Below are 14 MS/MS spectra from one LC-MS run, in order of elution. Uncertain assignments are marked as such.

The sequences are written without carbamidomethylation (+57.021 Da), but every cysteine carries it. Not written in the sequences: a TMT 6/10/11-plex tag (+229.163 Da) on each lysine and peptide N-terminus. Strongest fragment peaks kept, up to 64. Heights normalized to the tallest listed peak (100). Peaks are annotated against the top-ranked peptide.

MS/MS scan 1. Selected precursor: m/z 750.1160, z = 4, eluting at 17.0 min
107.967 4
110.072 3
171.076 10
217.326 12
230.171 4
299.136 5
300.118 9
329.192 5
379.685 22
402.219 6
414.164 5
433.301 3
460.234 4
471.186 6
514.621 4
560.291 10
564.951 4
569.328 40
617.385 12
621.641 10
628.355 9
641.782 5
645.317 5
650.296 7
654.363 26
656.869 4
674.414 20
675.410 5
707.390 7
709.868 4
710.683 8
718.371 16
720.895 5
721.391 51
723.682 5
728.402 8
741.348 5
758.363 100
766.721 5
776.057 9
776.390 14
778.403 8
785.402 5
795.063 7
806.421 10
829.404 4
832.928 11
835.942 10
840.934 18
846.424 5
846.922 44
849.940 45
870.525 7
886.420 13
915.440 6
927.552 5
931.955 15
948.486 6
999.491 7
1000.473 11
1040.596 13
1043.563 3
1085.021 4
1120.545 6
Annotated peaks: 329.19 y3 | 460.23 y4 | 645.32 y6 | 758.36 y7 | 379.69 y7++ | 829.40 y8 | 886.42 y9 | 1000.47 y10 | 650.30 y13++ | 402.22 b2 | 560.29 b4 | 785.40 b7 | 628.36 b9++ | 656.87 b10++ | 721.39 b11++ | 806.42 b13++ | 849.94 b14++ | 999.49 b17++ | 1085.02 b19++ | 1120.55 b20++ | 741.35 y7-NH3 | 641.78 y13-NH3++ | 840.93 b14-H2O++ | 171.08 internal GP[+15.9949] | 299.14 internal P[+15.9949]GQ | 300.12 internal GEP[+15.9949] | 414.16 internal P[+15.9949]GEN | 471.19 internal P[+15.9949]GENG | 230.17 intact tag
Best hit: GDTGPAGP[+15.9949]KGEP[+15.9949]GSP[+15.9949]GENGAP[+15.9949]GQMGPR (0.70)

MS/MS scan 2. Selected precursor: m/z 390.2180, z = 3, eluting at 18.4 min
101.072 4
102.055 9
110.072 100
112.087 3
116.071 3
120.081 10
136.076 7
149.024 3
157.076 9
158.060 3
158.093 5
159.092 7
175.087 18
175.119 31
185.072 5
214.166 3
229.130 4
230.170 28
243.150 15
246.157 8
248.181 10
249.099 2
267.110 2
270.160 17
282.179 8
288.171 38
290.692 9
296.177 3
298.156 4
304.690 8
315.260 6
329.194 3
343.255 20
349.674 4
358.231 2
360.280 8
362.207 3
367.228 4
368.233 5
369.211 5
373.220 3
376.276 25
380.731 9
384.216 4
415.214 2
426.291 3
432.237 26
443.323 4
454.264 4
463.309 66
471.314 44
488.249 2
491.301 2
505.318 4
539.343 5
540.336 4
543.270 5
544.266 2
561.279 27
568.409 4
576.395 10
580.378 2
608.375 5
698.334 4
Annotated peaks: 175.12 y1 | 246.16 y2 | 432.24 y3 | 561.28 y4 | 698.33 y5 | 349.67 y5++ | 343.26 b1 | 471.31 b2 | 608.38 b3 | 304.69 b3++ | 369.21 b4++ | 158.09 y1-NH3 | 229.13 y2-NH3 | 415.21 y3-NH3 | 543.27 y4-H2O | 296.18 b3-NH3++ | 315.26 a1 | 443.32 a2 | 580.38 a3 | 384.22 prec-H2O+++ | 249.10 internal HE-H2O | 267.11 internal HE | 101.07 immonium Q | 102.06 immonium E | 110.07 immonium H | 112.09 immonium R-NH3 | 159.09 immonium W | 230.17 intact tag
Best hit: IQHEWAR (0.85) or LQHEWAR (0.10)

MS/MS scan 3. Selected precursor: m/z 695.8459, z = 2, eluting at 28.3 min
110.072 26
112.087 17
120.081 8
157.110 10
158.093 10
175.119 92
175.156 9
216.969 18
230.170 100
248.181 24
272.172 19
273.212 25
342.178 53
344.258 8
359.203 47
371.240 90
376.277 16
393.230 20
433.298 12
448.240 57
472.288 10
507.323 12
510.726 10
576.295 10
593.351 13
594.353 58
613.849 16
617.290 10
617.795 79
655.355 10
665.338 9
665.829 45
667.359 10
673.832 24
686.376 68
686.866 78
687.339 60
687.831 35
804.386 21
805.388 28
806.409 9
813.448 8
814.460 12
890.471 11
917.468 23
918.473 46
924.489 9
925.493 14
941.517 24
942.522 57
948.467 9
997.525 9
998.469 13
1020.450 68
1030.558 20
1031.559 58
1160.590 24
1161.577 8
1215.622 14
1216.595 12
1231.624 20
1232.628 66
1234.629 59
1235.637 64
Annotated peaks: 175.12 y1 | 272.17 y2 | 371.24 y3 | 393.23 b1 | 1020.45 b6 | 157.11 y1-H2O | 158.09 y1-NH3 | 687.34 prec-NH3++ | 112.09 immonium R-NH3 | 230.17 intact tag
Best hit: YYPTEDVPR with a sodium ion in place of a proton (+21.982 Da); the site is not settled (0.90)

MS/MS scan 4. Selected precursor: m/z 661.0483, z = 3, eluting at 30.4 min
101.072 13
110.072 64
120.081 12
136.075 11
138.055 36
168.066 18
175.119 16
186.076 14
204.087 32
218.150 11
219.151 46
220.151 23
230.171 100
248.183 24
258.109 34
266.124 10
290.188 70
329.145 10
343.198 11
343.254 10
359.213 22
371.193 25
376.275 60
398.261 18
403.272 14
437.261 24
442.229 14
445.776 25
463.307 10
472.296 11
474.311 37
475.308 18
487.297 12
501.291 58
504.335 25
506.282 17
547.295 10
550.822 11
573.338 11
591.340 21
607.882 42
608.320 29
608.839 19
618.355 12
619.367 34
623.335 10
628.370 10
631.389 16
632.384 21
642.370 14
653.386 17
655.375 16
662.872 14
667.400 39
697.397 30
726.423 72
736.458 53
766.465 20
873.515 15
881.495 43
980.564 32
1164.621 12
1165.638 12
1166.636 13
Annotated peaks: 376.28 y1 | 504.34 y2 | 667.40 y3 | 766.47 y4 | 881.50 y5 | 980.56 y6 | 398.26 b2 | 736.46 b5 | 873.52 b6 | 437.26 b6++ | 501.29 b7++ | 550.82 b8++ | 655.38 prec-NH3+++ | 442.23 internal QVDV | 101.07 immonium Q | 110.07 immonium H | 136.08 immonium Y | 230.17 intact tag
Best hit: PAPLQHQVDVYQK (0.99)

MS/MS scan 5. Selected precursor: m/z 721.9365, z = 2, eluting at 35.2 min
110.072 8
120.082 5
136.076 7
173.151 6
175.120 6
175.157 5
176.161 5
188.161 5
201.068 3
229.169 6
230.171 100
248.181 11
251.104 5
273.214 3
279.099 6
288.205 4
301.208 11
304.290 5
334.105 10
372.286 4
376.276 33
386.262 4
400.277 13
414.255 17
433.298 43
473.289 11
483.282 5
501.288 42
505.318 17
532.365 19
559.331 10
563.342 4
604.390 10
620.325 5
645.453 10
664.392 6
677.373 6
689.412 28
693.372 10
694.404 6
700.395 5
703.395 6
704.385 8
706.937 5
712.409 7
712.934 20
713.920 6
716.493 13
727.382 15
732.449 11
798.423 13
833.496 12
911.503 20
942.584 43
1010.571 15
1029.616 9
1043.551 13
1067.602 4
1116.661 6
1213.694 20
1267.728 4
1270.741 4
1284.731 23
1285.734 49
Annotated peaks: 376.28 y1 | 433.30 y2 | 532.37 y3 | 645.45 y4 | 716.49 y5 | 942.58 y7 | 1029.62 y8 | 1116.66 y9 | 414.26 b2 | 501.29 b3 | 727.38 b5 | 798.42 b6 | 911.50 b7 | 1010.57 b8 | 1067.60 b9 | 483.28 b3-H2O | 386.26 a2 | 473.29 a3 | 712.93 prec-H2O++ | 230.17 intact tag
Best hit: PSSPEALVGK (0.99)

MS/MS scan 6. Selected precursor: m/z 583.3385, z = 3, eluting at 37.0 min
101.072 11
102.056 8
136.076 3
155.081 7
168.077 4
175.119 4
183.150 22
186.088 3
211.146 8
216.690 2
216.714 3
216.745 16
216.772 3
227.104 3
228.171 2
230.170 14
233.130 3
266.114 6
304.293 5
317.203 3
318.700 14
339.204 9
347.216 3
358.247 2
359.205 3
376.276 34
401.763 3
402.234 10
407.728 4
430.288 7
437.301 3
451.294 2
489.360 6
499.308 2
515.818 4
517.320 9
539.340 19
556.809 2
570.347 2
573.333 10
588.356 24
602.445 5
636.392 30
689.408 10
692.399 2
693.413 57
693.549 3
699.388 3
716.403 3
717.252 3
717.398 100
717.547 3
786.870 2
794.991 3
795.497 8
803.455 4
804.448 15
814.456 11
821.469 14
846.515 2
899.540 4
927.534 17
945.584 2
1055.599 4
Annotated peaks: 376.28 y1 | 539.34 y2 | 636.39 y3 | 318.70 y3++ | 693.41 y4 | 347.22 y4++ | 821.47 y5 | 716.40 y11++ | 317.20 b1 | 430.29 b2 | 517.32 b3 | 588.36 b4 | 717.40 b5 | 814.46 b6 | 927.53 b7 | 1055.60 b8 | 804.45 y5-NH3 | 499.31 b3-H2O | 570.35 b4-H2O | 699.39 b5-H2O | 689.41 a5 | 899.54 a7 | 155.08 internal GP | 183.15 internal PI-CO | 186.09 internal QG | 211.15 internal PI | 227.10 internal EP | 339.20 internal PIQ | 101.07 immonium Q | 102.06 immonium E | 136.08 immonium Y | 230.17 intact tag
Best hit: SLSAEPIQGPYK (0.99)

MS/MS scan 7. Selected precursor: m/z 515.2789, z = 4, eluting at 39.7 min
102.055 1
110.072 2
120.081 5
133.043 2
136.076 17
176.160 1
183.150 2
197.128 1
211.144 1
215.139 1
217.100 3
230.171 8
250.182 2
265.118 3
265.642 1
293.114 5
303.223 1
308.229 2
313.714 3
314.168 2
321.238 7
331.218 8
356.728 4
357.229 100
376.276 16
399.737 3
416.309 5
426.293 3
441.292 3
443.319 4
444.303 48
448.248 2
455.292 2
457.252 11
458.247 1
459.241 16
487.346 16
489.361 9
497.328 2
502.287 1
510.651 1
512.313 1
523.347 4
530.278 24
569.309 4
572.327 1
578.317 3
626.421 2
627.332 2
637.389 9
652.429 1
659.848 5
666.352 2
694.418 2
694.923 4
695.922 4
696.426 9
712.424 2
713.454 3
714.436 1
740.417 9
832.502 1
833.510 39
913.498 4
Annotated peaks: 376.28 y1 | 489.36 y2 | 626.42 y3 | 313.71 y3++ | 399.74 y5++ | 913.50 y6 | 457.25 y6++ | 578.32 y8++ | 659.85 y9++ | 459.24 b2 | 530.28 b3 | 627.33 b4 | 740.42 b5 | 448.25 y6-H2O++ | 569.31 y8-H2O++ | 502.29 a3 | 712.42 a5 | 102.06 immonium E | 110.07 immonium H | 136.08 immonium Y | 230.17 intact tag
Best hit: NDAPLYEIN[+0.9840]GDHLK (0.98)

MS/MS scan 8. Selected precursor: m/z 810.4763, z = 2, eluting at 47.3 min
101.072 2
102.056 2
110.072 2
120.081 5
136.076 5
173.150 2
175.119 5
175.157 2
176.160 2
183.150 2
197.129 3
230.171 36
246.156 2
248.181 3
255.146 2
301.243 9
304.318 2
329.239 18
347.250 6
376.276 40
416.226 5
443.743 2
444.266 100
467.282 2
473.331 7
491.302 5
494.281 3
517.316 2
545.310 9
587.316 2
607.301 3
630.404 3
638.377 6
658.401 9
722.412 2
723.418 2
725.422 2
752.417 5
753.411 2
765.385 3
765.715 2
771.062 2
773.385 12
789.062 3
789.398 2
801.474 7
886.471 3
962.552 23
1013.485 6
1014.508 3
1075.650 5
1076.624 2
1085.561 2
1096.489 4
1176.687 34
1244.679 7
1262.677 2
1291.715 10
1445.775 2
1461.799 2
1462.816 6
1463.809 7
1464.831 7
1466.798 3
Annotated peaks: 376.28 y1 | 491.30 y2 | 638.38 y3 | 752.42 y4 | 962.55 y6 | 1075.65 y7 | 1176.69 y8 | 1291.72 y9 | 329.24 b1 | 444.27 b2 | 545.31 b3 | 658.40 b4 | 1244.68 b9 | 301.24 a1 | 517.32 a3 | 630.40 a4 | 801.47 prec-H2O++ | 120.08 immonium F | 230.17 intact tag
Best hit: VN[+0.9840]TLPLNFDK (0.99)

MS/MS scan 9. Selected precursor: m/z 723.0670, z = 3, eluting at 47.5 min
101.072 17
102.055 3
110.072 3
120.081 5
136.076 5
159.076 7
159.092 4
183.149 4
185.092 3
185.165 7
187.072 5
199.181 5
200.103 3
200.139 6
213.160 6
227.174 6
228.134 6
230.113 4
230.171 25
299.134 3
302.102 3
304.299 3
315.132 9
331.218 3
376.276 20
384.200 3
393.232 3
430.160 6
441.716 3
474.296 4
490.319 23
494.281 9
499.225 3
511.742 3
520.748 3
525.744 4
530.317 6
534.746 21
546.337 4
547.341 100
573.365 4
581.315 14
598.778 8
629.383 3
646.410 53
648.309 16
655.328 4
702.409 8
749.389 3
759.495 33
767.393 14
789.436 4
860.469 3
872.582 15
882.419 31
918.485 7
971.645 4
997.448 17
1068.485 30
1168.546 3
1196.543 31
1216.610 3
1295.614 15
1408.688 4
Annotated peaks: 376.28 y1 | 490.32 y2 | 547.34 y3 | 646.41 y4 | 759.50 y5 | 872.58 y6 | 971.65 y7 | 331.22 b1 | 494.28 b2 | 581.32 b3 | 767.39 b4 | 882.42 b5 | 997.45 b6 | 1068.49 b7 | 1196.54 b8 | 1295.61 b9 | 1408.69 b10 | 530.32 y3-NH3 | 629.38 y4-NH3 | 749.39 b4-H2O | 1168.55 a8 | 159.08 internal N[+0.9840]A-CO | 185.17 internal VL-CO | 187.07 internal N[+0.9840]A | 199.18 internal LL-CO | 200.10 internal AQ | 200.14 internal QV-CO | 213.16 internal VL | 227.17 internal LL | 228.13 internal QV | 315.13 internal N[+0.9840]AQ | 430.16 internal DN[+0.9840]AQ | 101.07 immonium Q | 136.08 immonium Y | 159.09 immonium W | 230.17 intact tag
Best hit: TYSWDN[+0.9840]AQVLLVGNK (0.95) or TYSWDN[+0.9840]AQVILVGNK (0.05)

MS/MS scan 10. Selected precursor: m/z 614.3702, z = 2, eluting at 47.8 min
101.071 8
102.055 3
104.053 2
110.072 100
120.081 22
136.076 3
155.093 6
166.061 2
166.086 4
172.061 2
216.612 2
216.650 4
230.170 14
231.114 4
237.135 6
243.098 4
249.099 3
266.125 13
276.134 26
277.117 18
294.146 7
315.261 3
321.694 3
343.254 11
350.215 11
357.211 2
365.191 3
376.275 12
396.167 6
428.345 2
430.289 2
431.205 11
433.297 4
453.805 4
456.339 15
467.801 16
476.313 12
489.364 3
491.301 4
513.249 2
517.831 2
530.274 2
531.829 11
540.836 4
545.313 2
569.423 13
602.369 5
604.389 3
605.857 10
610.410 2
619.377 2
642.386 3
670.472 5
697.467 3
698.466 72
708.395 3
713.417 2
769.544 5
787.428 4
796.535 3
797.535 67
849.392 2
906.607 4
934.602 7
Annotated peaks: 166.09 y1 | 294.15 y2 | 431.21 y3 | 530.27 y4 | 343.25 b1 | 456.34 b2 | 569.42 b3 | 698.47 b4 | 797.54 b5 | 934.60 b6 | 467.80 b6++ | 531.83 b7++ | 276.13 y2-H2O | 277.12 y2-NH3 | 513.25 y4-NH3 | 315.26 a1 | 428.35 a2 | 670.47 a4 | 769.54 a5 | 605.86 prec-NH3++ | 237.14 internal VH | 266.13 internal HQ | 365.19 internal VHQ | 101.07 immonium Q | 102.06 immonium E | 110.07 immonium H | 120.08 immonium F | 230.17 intact tag
Best hit: LILEVHQF (0.99)

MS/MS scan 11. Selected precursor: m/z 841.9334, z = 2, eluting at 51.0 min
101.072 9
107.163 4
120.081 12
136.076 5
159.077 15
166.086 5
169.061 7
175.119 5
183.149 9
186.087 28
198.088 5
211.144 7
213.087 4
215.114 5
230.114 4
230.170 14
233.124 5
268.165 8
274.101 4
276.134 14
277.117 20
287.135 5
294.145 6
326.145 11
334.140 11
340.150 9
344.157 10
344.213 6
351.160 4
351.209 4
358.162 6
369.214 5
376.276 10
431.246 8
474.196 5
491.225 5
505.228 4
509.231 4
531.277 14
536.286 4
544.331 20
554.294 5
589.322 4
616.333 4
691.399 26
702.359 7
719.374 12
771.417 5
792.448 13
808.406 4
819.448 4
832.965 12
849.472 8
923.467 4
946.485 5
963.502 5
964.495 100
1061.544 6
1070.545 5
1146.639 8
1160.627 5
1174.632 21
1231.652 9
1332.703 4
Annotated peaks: 166.09 y1 | 294.15 y2 | 509.23 y5 | 719.37 y7 | 344.21 b1 | 431.25 b2 | 544.33 b3 | 691.40 b4 | 792.45 b5 | 849.47 b6 | 964.50 b7 | 1061.54 b8 | 1174.63 b9 | 1231.65 b10 | 1332.70 b11 | 276.13 y2-H2O | 277.12 y2-NH3 | 334.14 y3-NH3 | 491.23 y5-H2O | 946.49 b7-H2O | 1146.64 a9 | 159.08 internal TG | 183.15 internal PL-CO | 186.09 internal GQ | 211.14 internal PL | 213.09 internal DP | 268.17 internal PLG | 274.10 internal TGD | 287.14 internal TGQ | 344.16 internal GTGQ | 369.21 internal PLGT | 554.29 internal PLGTGQ | 101.07 immonium Q | 120.08 immonium F | 230.17 intact tag
Best hit: NSLFTGDPLGTGQF (0.99)

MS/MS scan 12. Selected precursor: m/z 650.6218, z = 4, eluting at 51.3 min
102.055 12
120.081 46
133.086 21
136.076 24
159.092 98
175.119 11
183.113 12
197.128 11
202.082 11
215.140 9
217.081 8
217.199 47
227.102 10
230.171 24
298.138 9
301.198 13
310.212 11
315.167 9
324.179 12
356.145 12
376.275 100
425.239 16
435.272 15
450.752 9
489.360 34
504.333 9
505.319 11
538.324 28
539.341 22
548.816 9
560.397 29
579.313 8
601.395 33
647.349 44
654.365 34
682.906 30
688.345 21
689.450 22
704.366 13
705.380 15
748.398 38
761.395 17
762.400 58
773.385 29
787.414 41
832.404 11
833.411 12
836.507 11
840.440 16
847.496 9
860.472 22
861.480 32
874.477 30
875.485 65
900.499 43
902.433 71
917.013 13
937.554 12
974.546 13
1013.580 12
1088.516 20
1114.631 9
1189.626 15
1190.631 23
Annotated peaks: 376.28 y1 | 539.34 y2 | 654.37 y3 | 860.47 b5 | 682.91 b7++ | 917.01 b11++ | 356.15 internal PEE | 102.06 immonium E | 120.08 immonium F | 136.08 immonium Y | 159.09 immonium W | 230.17 intact tag
Best hit: EIGLW[+31.9898]FKPEELIDYK (0.35)

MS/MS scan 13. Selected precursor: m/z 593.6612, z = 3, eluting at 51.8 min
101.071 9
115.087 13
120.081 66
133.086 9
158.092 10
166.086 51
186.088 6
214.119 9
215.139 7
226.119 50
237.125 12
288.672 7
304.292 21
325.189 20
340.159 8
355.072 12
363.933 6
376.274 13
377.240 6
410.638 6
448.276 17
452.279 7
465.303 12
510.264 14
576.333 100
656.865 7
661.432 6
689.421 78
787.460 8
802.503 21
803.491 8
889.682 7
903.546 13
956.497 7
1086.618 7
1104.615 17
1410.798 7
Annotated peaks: 166.09 y1 | 237.13 y2 | 377.24 b1 | 448.28 b2 | 576.33 b3 | 689.42 b4 | 802.50 b5 | 903.55 b6 | 1104.62 b8 | 1086.62 b8-H2O | 1410.80 b11-H2O | 158.09 internal NA-CO | 186.09 internal NA | 214.12 internal VN | 215.14 internal LT | 226.12 internal PQ | 325.19 internal PQV | 340.16 internal NPQ | 510.26 internal PQVNA | 101.07 immonium Q | 120.08 immonium F
Best hit: FAQILTSNPQVNAF (0.99)

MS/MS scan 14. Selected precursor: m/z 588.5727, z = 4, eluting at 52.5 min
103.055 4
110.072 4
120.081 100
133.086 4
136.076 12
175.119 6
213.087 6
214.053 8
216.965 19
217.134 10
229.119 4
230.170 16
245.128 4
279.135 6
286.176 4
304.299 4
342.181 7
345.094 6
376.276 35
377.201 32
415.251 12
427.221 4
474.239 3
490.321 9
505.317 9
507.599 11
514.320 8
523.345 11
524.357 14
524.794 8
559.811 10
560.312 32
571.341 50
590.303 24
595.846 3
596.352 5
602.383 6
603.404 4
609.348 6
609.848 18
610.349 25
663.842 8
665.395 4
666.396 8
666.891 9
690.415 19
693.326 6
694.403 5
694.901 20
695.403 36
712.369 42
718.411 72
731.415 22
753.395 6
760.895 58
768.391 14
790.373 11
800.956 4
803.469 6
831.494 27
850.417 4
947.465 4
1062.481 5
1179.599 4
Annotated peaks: 376.28 y1 | 505.32 y2 | 731.42 y4 | 1179.60 y8 | 590.30 y8++ | 663.84 y9++ | 712.37 y10++ | 760.90 y11++ | 415.25 b2 | 514.32 b3 | 571.34 b4 | 718.41 b5 | 831.49 b6 | 850.42 y5-H2O | 690.42 a5 | 217.13 internal PF-CO | 245.13 internal PF | 342.18 internal PPF | 693.33 internal PFPTLD[+21.9819] | 120.08 immonium F | 230.17 intact tag
Best hit: ANVGFLPPFPTLDPEEK and a sodium ion in place of a proton (+21.982 Da), position not fixed by the fragments (0.90)

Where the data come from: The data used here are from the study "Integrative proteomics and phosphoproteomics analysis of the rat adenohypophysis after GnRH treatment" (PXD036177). This sample is of Rattus norvegicus origin. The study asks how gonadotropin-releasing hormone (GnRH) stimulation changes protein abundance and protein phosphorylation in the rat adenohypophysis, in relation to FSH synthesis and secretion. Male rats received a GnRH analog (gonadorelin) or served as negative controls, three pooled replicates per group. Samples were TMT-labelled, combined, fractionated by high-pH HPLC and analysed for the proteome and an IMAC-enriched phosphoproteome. Recorded for this sample: material: adenohypophysis; multiplexed conditions: negative control and GnRH (gonadorelin) treated. The proteins had been digested by trypsin. Note that the data were acquired on Q Exactive HF with HCD fragmentation.